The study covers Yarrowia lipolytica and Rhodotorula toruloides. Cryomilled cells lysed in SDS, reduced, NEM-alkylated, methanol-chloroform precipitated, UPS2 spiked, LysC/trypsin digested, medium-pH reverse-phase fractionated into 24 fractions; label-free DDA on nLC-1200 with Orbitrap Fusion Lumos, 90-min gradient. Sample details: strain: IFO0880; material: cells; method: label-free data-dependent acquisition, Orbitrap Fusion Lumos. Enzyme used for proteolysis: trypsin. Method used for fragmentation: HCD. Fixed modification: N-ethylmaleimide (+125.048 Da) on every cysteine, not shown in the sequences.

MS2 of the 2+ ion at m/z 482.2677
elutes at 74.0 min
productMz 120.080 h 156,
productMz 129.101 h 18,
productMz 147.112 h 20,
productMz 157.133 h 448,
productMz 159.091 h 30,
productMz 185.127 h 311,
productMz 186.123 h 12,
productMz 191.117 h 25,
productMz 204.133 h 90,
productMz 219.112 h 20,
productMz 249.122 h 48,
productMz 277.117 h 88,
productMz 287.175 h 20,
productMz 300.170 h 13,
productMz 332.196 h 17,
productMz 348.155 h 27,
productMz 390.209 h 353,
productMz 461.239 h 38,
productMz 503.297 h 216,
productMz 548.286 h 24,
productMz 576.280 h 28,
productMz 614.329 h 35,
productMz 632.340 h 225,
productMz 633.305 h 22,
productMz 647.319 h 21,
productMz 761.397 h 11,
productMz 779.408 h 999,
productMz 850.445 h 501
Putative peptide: LAFELWGK 0.99
Modified residues: none; Chemical formula: C48H70N10O11; Precursor mass error: -1.8 ppm; Bonds covered: 7 of 7; Measured neutral mass: 962.521 Da; Order taken from the database: none
Marked peaks:
120.080,imm. F
129.101,y1-H2O
147.112,y1
157.133,a2
159.091,imm. W
185.127,b2
186.123,y2-H2O
191.117,internal AF-CO
204.133,y2
219.112,internal AF
249.122,internal FE-CO
277.117,internal FE
300.170,internal LW
332.196,b3
348.155,internal AFE
390.209,y3
461.239,b4
503.297,y4
576.280,internal FELW
614.329,y5-H2O
632.340,y5
761.397,y6-H2O
779.408,y6
850.445,y7